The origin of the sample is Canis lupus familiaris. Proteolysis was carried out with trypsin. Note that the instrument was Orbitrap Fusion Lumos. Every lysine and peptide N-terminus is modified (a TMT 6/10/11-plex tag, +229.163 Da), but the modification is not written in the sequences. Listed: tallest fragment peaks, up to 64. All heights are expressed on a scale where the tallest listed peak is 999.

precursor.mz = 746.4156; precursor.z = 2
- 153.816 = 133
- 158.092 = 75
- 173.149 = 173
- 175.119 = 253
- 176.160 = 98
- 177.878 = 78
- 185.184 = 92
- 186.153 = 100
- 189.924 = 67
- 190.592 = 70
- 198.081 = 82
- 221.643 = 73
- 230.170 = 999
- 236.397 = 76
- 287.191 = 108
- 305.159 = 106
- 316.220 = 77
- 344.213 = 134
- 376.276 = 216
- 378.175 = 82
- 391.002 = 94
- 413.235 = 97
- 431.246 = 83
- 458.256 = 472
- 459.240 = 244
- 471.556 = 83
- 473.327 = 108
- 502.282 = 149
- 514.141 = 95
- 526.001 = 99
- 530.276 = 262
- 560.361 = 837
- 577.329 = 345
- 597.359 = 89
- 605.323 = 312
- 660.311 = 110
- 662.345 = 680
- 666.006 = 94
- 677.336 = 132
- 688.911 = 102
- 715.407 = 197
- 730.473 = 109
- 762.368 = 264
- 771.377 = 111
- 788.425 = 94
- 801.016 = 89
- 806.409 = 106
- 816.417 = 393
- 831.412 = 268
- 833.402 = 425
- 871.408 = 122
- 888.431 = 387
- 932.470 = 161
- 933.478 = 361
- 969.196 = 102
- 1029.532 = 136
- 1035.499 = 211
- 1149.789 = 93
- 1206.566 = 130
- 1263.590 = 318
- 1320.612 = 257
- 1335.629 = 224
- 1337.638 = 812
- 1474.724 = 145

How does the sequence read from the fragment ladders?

The neutral mass is 1490.817 Da for the 2+ precursor at m/z 746.4156.

Here is the y series, read from the C-terminus and starting from water plus a proton (19.018):
y1 376.276: +357.258 = K(+229.16)
y3 560.361: +184.085 = perhaps P + S (order unknown)
y5 730.473: +170.112 = perhaps A + V, or G + L/I (order unknown)
Subtract the last y ion from the whole peptide (MH+): 761.35 = residues not identified by this step

The b-ion series, read from the N-terminus, with a start of 1.007 (one proton):
b2 459.240: +458.233 = perhaps D + N, after taking off the terminal +229.16 (order unknown)
b3 530.276: +71.036 = A
b5 762.368: +232.092 = perhaps M + T (order unknown)
b6 833.402: +71.034 = A
b7 932.470: +99.068 = V
b8 1029.532: +97.062 = P
Final b -> MH+ less water: 444.28 = perhaps K(+229.16) + S (order unknown)

Given the precursor mass, the b ion at 1029.532 and the y ion at 376.276 break bonds that are 87.02 apart: S

Combined: {458.233}A{232.092}AVPSK. These steps give only the mass of each gap.

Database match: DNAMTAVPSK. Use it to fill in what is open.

Gap 458.233 -> (tmt)-DN (458.233)
Gap 232.092 -> MT (232.088)
Peptide mass: 1490.817 Da (calculated).

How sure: 98%
Annotated peaks: whole tag at 230.170, y3 at 560.361, b6 at 833.402, b5 at 762.368, b3 at 530.276, b2 at 459.240, y1 at 376.276, b7 at 932.470, a3 at 502.282, b8 at 1029.532, y5 at 730.473, a2 at 431.246